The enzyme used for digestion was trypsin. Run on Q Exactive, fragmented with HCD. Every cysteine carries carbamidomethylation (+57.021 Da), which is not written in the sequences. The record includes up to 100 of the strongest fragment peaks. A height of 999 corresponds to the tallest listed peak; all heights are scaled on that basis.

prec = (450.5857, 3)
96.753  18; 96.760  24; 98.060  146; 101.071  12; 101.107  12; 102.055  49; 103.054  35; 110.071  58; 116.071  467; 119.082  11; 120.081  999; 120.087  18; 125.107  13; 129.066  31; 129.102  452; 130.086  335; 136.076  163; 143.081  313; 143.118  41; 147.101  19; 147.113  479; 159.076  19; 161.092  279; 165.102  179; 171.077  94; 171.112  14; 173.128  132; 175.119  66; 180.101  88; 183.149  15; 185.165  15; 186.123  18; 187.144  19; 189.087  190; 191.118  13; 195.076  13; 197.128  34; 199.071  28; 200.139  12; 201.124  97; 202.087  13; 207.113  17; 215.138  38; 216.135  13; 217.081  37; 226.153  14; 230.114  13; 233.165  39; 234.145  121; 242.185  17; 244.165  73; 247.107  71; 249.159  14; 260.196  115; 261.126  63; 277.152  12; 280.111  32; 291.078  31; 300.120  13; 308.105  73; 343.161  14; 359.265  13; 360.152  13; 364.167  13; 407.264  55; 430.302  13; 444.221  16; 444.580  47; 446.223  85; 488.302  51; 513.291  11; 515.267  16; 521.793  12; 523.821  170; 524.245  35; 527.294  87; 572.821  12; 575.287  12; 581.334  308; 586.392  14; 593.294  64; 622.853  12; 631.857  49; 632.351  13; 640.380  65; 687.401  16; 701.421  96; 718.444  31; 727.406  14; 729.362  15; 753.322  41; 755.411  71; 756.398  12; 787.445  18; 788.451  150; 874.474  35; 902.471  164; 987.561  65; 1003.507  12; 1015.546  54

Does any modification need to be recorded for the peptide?
The answer is no.

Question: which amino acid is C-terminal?
Lysine, i.e. K.

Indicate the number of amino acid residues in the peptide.
12 amino acid residues.

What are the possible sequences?
1) STDATRPTIFIK - very strong

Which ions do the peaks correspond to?
y(1) (147.11), y(2) (260.20), y(3) (407.26), y(6) (718.44), y(8)^2 (488.30), y(9)^2 (523.82), y(10)^2 (581.33), y(11)^2 (631.86), b(2) (189.09), y(1)-H2O (129.10), y(1)-NH3 (130.09), y(2)-H2O (242.19), y(6)-NH3 (701.42), y(10)-NH3^2 (572.82), y(11)-H2O^2 (622.85), b(2)-H2O (171.08), a(2) (161.09), parent-H2O^3 (444.58), int(TI-CO) (187.14), int(TI-H2O) (197.13), int(TD-H2O) (199.07), int(TI) (215.14), int(TD) (217.08), int(DATR) (444.22), imm(K) (101.11), imm(F) (120.08)

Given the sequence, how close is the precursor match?
Error in ppm: +0.2 (calculated m/z 450.5856).

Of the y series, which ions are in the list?
y1, y2, y3, y6, y8, y9, y10 and y11.

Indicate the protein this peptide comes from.
Serine protease K12H4.7 (TRIADDRAFT_63413, B3S9X4, Trichoplax adhaerens), residues 390 to 401.